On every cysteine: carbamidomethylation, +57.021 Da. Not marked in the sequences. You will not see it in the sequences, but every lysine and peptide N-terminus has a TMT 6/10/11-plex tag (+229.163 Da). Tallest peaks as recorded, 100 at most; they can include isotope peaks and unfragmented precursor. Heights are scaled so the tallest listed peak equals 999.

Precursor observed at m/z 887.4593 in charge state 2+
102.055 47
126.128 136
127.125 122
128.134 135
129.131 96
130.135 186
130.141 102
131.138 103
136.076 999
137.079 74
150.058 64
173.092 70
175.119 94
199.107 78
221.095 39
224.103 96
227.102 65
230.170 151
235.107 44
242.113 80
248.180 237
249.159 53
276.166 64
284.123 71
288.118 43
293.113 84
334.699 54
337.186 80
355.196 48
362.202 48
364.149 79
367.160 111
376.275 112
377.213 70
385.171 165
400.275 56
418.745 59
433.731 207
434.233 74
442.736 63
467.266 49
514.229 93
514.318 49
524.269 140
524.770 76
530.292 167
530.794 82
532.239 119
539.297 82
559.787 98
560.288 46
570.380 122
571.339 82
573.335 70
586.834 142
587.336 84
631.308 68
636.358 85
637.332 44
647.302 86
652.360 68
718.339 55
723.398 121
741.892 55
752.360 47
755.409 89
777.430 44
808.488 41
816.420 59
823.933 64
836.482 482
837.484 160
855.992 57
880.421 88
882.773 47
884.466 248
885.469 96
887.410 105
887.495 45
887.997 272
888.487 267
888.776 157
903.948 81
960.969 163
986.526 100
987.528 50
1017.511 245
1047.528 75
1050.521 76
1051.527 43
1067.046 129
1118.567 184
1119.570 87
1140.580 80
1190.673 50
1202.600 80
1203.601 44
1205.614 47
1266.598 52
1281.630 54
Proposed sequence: HGIDALPGSLYEAAM
Chance of being right: 0.99
Mass error: +4.0 ppm
Explained intensity: 40%
Bonds covered: 9 of 14
Order not shown by the fragments: H1-D4, G8-S9, Y11-E12
Fragment matches: 102.055 E immonium, 126.128 reporter, 127.125 reporter, 128.134 reporter, 129.131 reporter, 130.135 reporter, 130.141 reporter, 131.138 reporter, 136.076 Y immonium, 137.079 Y immonium iso1, 150.058 y1, 221.095 y2, 224.103 PGS-H2O internal, 230.170 whole tag, 242.113 PGS internal, 355.196 LPGS internal, 364.149 YEA internal, 467.266 b7^2, 530.292 b9-H2O^2, 530.794 b9-H2O^2 iso1, 539.297 b9^2, 586.834 b10-H2O^2, 587.336 b10-H2O^2 iso1, 647.302 PGSLYE internal, 652.360 b4, 723.398 b5, 741.892 b12^2, 808.488 a6, 836.482 b6, 837.484 b6 iso1, 1190.673 b10

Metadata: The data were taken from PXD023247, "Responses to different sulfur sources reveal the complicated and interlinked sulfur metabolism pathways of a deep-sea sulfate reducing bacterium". Organism(s): Oceanidesulfovibrio marinus. Sample conditions: run type: fraction series; strain: CS1; material: cells. The digesting enzyme was trypsin. Note that the data were acquired on Q Exactive Plus with HCD fragmentation.